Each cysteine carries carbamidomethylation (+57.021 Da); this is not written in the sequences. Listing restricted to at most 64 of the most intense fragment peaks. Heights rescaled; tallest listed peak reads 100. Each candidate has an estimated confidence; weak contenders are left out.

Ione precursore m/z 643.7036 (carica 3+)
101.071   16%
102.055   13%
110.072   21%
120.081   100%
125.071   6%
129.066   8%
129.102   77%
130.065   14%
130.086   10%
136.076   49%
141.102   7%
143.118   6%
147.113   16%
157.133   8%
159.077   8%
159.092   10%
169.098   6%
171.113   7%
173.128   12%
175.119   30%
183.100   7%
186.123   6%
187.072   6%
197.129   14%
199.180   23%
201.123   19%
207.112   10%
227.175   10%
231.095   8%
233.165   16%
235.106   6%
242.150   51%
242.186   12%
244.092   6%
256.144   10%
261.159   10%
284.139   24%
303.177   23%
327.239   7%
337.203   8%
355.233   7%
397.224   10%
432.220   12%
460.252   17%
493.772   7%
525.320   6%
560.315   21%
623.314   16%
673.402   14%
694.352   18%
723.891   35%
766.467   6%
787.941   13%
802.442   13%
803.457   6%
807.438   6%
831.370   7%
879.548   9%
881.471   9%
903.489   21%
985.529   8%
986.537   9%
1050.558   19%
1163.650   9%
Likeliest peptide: GALLKPWLFTEIKEQR, secure
Modified residues: none | Theoretical neutral mass: 1928.0884 Da | Matched intensity: 57% | Backbone bonds with an ion: 13 of 15 | From protein: tRNA-dihydrouridine(47) synthase [NAD(P)(+)]-like (DUS3L, Q96G46) | Organism: Homo sapiens | Precursor neutral mass: 1928.089 Da | Stretches of unproven order: G1-A2, P6-W7
Peak annotations:
101.071   16% a2
102.055   13% imm(E)
110.072   21% none
120.081   100% imm(F)
125.071   6% none
129.066   8% b2
129.102   77% none
130.065   14% none
130.086   10% none
136.076   49% none
141.102   7% none
143.118   6% none
147.113   16% none
157.133   8% none
159.077   8% none
159.092   10% imm(W)
169.098   6% none
171.113   7% none
173.128   12% none
175.119   30% y1
183.100   7% none
186.123   6% none
187.072   6% none
197.129   14% none
199.180   23% int(LL-CO)
201.123   19% none
207.112   10% none
227.175   10% int(LL)
231.095   8% int(TE)
233.165   16% b5-H2O++
235.106   6% none
242.150   51% b3
242.186   12% int(LK)
244.092   6% none
256.144   10% int(PW-CO)
261.159   10% int(LF)
284.139   24% int(PW)
303.177   23% y2
327.239   7% a4
337.203   8% y5++
355.233   7% b4
397.224   10% int(PWL)
432.220   12% y3
460.252   17% none
493.772   7% none
525.320   6% int(LKPW)
560.315   21% y4
623.314   16% none
673.402   14% y5
694.352   18% none
723.891   35% y11++
766.467   6% b7
787.941   13% y12++
802.442   13% y6
803.457   6% none
807.438   6% none
831.370   7% none
879.548   9% b8
881.471   9% none
903.489   21% y7
985.529   8% none
986.537   9% none
1050.558   19% y8
1163.650   9% y9

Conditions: The sample was taken from Homo sapiens. Conditions of this sample: strain: primary erythroid progenitor (CFU-E) cells; material: whole cell lysate; clinical group: healthy donor; treatment: unstimulated, growth factor deprived; method: label-free LC-MS/MS, Q Exactive. Enzymatic digestion was performed using trypsin. Precursor fragmentation: HCD.